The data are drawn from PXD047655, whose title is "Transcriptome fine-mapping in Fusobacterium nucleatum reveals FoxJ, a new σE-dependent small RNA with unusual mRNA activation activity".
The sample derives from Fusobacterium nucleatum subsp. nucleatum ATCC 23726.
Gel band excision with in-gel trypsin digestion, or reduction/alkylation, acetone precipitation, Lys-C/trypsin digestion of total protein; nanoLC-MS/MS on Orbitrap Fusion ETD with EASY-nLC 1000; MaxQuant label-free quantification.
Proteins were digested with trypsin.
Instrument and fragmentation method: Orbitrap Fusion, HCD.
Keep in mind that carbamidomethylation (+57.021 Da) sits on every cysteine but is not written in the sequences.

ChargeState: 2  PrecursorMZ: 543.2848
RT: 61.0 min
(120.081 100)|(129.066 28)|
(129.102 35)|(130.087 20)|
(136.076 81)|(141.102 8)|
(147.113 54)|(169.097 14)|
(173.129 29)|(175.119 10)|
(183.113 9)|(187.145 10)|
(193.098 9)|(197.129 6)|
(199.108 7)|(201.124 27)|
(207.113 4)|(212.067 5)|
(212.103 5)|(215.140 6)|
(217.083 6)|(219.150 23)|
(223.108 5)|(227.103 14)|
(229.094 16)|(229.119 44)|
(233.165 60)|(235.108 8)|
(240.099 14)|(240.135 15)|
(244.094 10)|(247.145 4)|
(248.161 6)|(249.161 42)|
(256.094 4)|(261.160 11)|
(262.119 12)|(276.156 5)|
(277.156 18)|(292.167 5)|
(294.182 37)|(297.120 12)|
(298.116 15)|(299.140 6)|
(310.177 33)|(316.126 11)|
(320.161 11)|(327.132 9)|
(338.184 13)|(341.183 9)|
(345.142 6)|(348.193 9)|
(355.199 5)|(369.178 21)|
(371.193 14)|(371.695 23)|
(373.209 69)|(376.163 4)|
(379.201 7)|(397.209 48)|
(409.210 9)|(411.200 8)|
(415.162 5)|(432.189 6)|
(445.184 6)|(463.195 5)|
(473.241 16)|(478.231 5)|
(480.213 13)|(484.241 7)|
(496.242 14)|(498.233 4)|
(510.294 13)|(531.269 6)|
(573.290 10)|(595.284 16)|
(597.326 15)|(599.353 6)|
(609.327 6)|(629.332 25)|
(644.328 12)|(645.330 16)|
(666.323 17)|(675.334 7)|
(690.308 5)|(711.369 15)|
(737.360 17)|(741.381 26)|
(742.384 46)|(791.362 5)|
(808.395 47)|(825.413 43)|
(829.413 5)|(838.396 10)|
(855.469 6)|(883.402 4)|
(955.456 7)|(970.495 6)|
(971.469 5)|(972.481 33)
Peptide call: IFNNSISYK
Probability: 99%
Monoisotopic mass: 1084.5553 Da; Mass error: -0.2 ppm; Explained intensity: 37%; Protein match: tRNA (guanine-N(1)-)-methyltransferase C-terminal domain-containing protein (HMPREF0397_2116, D5RFY1); Position in protein: 115-123; Order taken from the database: none
Fragment annotation:
| m/z | ion |
|---|---|
| 120.08 | immonium F |
| 136.08 | immonium Y |
| 233.17 | a2 |
| 147.11 | y1 |
| 397.21 | y3 |
| 825.41 | y7 |
| 129.10 | y1-H2O |
| 972.48 | y8 |
| 310.18 | y2 |
| 130.09 | y1-NH3 |
| 298.12 | internal NNS-H2O |
| 597.33 | y5 |
| 711.37 | y6 |
| 510.29 | y4 |
| 261.16 | b2 |
| 316.13 | internal NNS |
| 955.46 | y8-NH3 |
| 379.20 | y3-H2O |
| 463.20 | internal FNNS |
| 478.23 | y8-NH3²⁺ |
| 292.17 | y2-H2O |
| 376.16 | internal FNN |
Another precursor seems to contribute: AGDTIGVYYK, 2+, precursor 543.78. Ions: b2 129.07, b3 244.09, b4 345.14, y3 473.24, y5 629.33